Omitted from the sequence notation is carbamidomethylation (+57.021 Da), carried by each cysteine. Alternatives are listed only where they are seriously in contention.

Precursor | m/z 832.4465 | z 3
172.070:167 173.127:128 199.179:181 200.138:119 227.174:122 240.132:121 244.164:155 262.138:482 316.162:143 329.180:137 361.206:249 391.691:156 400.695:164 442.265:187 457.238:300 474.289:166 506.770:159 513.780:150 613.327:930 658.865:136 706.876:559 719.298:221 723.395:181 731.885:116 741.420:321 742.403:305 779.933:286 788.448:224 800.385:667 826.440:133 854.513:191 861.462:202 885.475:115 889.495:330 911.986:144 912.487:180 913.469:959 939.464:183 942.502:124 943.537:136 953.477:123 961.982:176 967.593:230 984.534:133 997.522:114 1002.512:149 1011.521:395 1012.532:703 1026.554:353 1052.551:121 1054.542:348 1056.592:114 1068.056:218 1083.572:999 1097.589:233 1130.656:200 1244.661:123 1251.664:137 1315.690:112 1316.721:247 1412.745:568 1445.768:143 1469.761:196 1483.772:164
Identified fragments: 262.138 = y2 +DK, 361.206 = y3 +V, 474.289 = y4 +L, 788.448 = y7 +SQV, 889.495 = y8 +T, 1026.554 = y9 +H, 513.780 = y9++, 1097.589 = y10 +A, 1244.661 = y11 +F, 1315.690 = y12 +A, 1412.745 = y13 +P, 706.876 = y13++, 1483.772 = y14 +A, 742.403 = y14++, 800.385 = b7, 400.695 = b7++, 913.469 = b8 +L, 457.238 = b8++, 1012.532 = b9 +V, 506.770 = b9++, 1083.572 = b10 +A, 1251.664 = b12 +PA, 1469.761 = b14 +FA, 961.982 = b18++, 1011.521 = b19++ +V, 1068.056 = b20++ +L, 391.691 = b7-H2O++, 953.477 = b18-NH3++, 1002.512 = b19-H2O++, 885.475 = a8, 826.440 = precursor-H2O+++, 240.132 = internal-APA, 316.162 = internal-PAF
Call: NREELSALVAPAFAHTSQVLVDK - high, 99%
Modifications: none; Formula: C110H179N31O35; Explained intensity: 62%; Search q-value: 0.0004; Protein's organism: Homo sapiens; Neutral mass: 2494.318 Da

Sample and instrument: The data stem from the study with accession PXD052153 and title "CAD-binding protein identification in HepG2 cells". The sample was taken from Homo sapiens. Experimental condition: strain: HepG2; material: cell lysate; genotype: stable expression of FLAG-tagged CAD; treatment: pull-down with bait FLAG-CAD; extract: anti-FLAG M2 affinity purification, on-bead tryptic digest. The proteins underwent trypsin digestion. Spectra were acquired by HCD fragmentation; the instrument was Q Exactive.